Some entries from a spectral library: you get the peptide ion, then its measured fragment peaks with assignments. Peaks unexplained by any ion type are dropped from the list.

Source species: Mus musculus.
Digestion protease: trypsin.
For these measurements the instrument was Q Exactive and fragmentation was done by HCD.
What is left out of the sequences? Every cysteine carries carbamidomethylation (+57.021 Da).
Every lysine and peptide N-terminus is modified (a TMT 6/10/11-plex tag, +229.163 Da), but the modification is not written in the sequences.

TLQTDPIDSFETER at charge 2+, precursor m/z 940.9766
<peaks>
101.071 (4) imm(Q)
102.055 (4) imm(E)
112.087 (3) imm(R-NH3)
120.081 (27) imm(F)
158.092 (10) y1-NH3
175.119 (53) y1
183.149 (6) internal-PI-CO
203.102 (4) internal-ET-CO
211.144 (3) internal-PI
213.087 (11) internal-DP
229.118 (3) internal-ID
230.170 (100) intact tag
231.098 (7) internal-ET
235.108 (4) internal-SF
303.224 (12) a1
326.172 (11) internal-DPI
331.218 (53) b1
405.209 (20) y3
416.306 (7) a2
444.302 (32) b2
544.365 (10) a3
572.361 (32) b3
673.407 (5) b4
750.341 (4) y6-H2O
768.353 (57) y6
788.435 (56) b5
1093.515 (43) y9
1113.602 (6) b8
</peaks>
ID confidence: 0.99

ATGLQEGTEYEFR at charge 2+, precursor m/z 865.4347
<peaks>
102.056 (5) imm(E)
112.087 (4) imm(R-NH3)
120.081 (10) imm(F)
136.076 (15) imm(Y)
158.093 (12) y1-NH3
175.119 (30) y1
230.171 (100) intact tag
273.213 (15) a1
293.113 (4) internal-EY
301.208 (25) b1
305.161 (13) y2-NH3
322.188 (43) y2
374.260 (3) a2
402.255 (9) b2
459.277 (25) b3
544.367 (16) a4
572.360 (19) b4
614.294 (14) y4
700.421 (18) b5
801.471 (3) a6
829.460 (13) b6
856.927 (10) p-NH3++
886.480 (9) b7
901.402 (15) y7
969.522 (3) b8-H2O
1012.428 (3) y8-H2O
1116.572 (4) b9
1429.658 (4) y12
</peaks>
ID confidence: 0.99

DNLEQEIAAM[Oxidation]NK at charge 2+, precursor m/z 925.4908
<peaks>
230.170 (100) intact tag
258.109 (3) internal-EQ
345.197 (42) b1
376.276 (36) y1
431.245 (13) a2
442.214 (4) b2-NH3
459.240 (39) b2
473.292 (6) y2-NH3
490.319 (24) y2
544.329 (29) a3
572.324 (24) b3
573.358 (30) y3-CH4SO
637.353 (3) y3
644.392 (29) y4-CH4SO
673.370 (11) a4
701.366 (35) b4
715.430 (31) y5-CH4SO
779.428 (4) y5
801.431 (5) a5
828.514 (15) y6-CH4SO
829.425 (20) b5
893.491 (72) p-CH4SO++
930.474 (10) a6
941.443 (3) b6-NH3
957.556 (7) y7-CH4SO
958.468 (48) b6
1043.558 (5) a7
1071.552 (17) b7
1085.615 (7) y8-CH4SO
1142.589 (14) b8
1213.627 (9) b9
1214.637 (11) b9 isotope
1296.657 (3) b10-CH4SO
1441.790 (4) y11-CH4SO
1442.790 (4) y11-CH4SO isotope
</peaks>
ID confidence: 0.99

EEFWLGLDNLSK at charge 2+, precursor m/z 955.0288
<peaks>
120.081 (7) imm(F)
159.092 (4) imm(W)
230.170 (100) intact tag
331.218 (15) a1
359.213 (26) b1
359.246 (3) y1-NH3
376.276 (41) y1
460.261 (17) a2
463.308 (27) y2
488.256 (48) b2
576.392 (6) y3
607.329 (15) a3
635.324 (38) b3
673.408 (3) y4-NH3
690.435 (27) y4
793.408 (14) a4
805.463 (7) y5
821.403 (22) b4
918.545 (3) y6
934.487 (12) b5
946.521 (3) p-NH3++
957.552 (3) y7-H2O
975.568 (16) y7
991.507 (9) b6
1088.653 (7) y8
1219.621 (5) b8
1274.730 (3) y9
</peaks>
ID confidence: 0.99